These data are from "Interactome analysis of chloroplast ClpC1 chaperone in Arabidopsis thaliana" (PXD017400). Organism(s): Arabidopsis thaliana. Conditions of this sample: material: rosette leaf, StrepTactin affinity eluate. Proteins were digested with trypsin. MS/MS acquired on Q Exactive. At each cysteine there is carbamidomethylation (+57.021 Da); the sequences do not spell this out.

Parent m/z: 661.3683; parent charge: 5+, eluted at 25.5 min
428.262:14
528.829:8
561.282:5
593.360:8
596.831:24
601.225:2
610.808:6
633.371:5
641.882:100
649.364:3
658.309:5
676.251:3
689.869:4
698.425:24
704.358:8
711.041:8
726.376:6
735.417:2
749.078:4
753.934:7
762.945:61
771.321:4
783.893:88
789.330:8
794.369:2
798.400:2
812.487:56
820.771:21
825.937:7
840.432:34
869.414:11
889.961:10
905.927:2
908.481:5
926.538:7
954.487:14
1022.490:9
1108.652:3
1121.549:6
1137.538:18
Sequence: GIMKPRPVSPEMQDIVELPEIARTQALKR
Match confidence: probable, 90%
Lower-ranked matches: nothing close
Mods: none | Formula: C144H248N42O42S2 | Error: +1.5 ppm | Matched intensity: 76%
Assignments:
- 428.262: y11(3+)
- 528.829: y9(2+)
- 593.360: y10(2+)
- 596.831: b11(2+)
- 601.225: internal-PEMQD
- 633.371: y11-NH3(2+)
- 641.882: y11(2+)
- 698.425: y12(2+)
- 726.376: b13(2+)
- 753.934: y13-H2O(2+)
- 762.945: y13(2+)
- 783.893: b14(2+)
- 812.487: y14(2+)
- 840.432: b15(2+)
- 889.961: b16(2+)
- 926.538: y16(2+)
- 954.487: b17(2+)